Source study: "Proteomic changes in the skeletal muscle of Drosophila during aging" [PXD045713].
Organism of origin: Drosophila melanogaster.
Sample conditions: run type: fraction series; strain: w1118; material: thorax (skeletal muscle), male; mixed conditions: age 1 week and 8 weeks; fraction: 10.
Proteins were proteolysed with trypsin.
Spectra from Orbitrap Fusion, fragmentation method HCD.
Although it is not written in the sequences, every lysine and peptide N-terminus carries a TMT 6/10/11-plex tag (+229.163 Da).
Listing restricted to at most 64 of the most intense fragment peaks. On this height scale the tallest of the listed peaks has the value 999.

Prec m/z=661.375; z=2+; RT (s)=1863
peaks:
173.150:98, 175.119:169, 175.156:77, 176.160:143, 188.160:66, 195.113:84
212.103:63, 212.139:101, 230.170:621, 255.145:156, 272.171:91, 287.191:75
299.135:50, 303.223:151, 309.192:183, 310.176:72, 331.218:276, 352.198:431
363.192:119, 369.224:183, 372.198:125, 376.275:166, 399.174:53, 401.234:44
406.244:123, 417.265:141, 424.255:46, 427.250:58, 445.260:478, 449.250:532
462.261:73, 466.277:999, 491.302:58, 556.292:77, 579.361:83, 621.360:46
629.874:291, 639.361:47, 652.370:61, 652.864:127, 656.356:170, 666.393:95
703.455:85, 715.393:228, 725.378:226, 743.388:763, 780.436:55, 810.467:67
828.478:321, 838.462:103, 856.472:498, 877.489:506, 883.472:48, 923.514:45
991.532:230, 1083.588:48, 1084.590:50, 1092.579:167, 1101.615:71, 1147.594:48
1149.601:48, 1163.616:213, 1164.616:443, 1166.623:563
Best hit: TNPNSIPPPR - 0.99
Calculated monoisotopic mass: 1320.7353 Da
Cleavages seen: 9 of 9
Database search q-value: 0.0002
Organism: Drosophila melanogaster
Neutral mass: 1320.735 Da
Peak identities: 175.119 y1, 195.113 int. PP, 212.103 int. NP, 230.170 tag ion, 255.145 y2-NH3, 272.171 y2, 299.135 int. PNS, 303.223 a1, 331.218 b1, 352.198 y3-NH3, 369.224 y3, 417.265 a2, 427.250 b2-H2O, 445.260 b2, 449.250 y4-NH3, 466.277 y4, 579.361 y5, 652.370 p-H2O^2+, 652.864 p-NH3^2+, 656.356 b4, 666.393 y6, 715.393 a5, 725.378 b5-H2O, 743.388 b5, 780.436 y7, 828.478 a6, 838.462 b6-H2O, 856.472 b6, 877.489 y8, 991.532 y9